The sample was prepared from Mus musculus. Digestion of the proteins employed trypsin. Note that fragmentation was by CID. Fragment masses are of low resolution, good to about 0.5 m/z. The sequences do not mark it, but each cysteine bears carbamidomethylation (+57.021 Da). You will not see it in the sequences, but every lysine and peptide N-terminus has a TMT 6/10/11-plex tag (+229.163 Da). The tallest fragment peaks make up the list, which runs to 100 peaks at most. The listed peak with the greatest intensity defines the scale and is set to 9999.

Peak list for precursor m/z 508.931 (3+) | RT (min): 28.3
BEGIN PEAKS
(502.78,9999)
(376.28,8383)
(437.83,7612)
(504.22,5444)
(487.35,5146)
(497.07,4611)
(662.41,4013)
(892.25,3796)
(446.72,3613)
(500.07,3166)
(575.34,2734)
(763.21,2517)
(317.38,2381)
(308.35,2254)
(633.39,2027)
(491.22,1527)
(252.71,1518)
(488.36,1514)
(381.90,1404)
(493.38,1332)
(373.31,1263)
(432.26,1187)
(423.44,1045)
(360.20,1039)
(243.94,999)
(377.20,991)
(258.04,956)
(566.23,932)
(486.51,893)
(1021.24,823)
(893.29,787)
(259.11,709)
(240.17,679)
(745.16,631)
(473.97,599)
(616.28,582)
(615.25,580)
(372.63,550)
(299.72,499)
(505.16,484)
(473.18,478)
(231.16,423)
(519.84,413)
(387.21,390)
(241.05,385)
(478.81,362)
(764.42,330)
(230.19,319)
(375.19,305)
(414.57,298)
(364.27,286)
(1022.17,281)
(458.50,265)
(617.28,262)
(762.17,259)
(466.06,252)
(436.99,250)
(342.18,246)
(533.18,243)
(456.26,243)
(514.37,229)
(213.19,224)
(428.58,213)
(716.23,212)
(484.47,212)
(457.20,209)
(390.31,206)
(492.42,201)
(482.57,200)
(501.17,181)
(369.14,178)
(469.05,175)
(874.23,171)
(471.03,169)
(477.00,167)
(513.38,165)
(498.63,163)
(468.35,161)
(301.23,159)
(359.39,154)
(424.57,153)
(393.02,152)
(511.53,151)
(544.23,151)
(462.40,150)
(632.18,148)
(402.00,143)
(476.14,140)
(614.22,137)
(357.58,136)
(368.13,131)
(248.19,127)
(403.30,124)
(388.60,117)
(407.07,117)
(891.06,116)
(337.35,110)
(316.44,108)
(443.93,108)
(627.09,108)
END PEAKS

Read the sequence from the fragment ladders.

The precursor ion at m/z 508.931 carries charge 3+, so its neutral mass is 1523.771 Da.

y ladder, starting at 19.018 for water plus a proton, read from the C-terminus:
y1 376.28: +357.26 = K(+229.16)
y2 504.22: +127.94 = Q
y3 633.39: +129.17 = E
Between the last y ion and the whole peptide (MH+): 891.39 = a gap of unknown composition

b series, read from the N-terminus, starting from a proton (1.007):
b? 533.18: +532.17 = a gap, perhaps F + R, or M(+15.99) + R, after taking off the terminal +229.16
b? 662.41: +129.23 = E
b? 763.21: +100.80 = T
b? 892.25: +129.04 = E
b? 1021.24: +128.99 = E
Difference between MH+ less water and the last b ion: 485.53 = a gap, perhaps K(+229.16) + Q

That gives [532.17]ETEEQK; these steps do not settle the rest.

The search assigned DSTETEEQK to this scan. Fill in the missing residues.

The gap of 532.17 is [TMT6plex]-DST, calculated 532.270.
Whole peptide: calculated 1523.772 Da, measured 1523.771.

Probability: 0.99
Fragment matches: [(252.71, "y2++"), (317.38, "y3++ or a1"), (376.28, "y1"), (377.20, "y1 isotope"), (381.90, "y4++"), (423.44, "y5-H2O++"), (432.26, "b2 or y5++"), (437.83, "b6-H2O++"), (446.72, "b6++"), (487.35, "y2-NH3"), (488.36, "y2-NH3 isotope"), (497.07, "y6++"), (504.22, "y2"), (505.16, "y2 isotope"), (533.18, "b3"), (566.23, "b8-H2O++"), (575.34, "b8++"), (633.39, "y3"), (662.41, "b4"), (763.21, "b5"), (892.25, "b6"), (893.29, "b6 isotope"), (1021.24, "b7"), (1022.17, "b7 isotope")]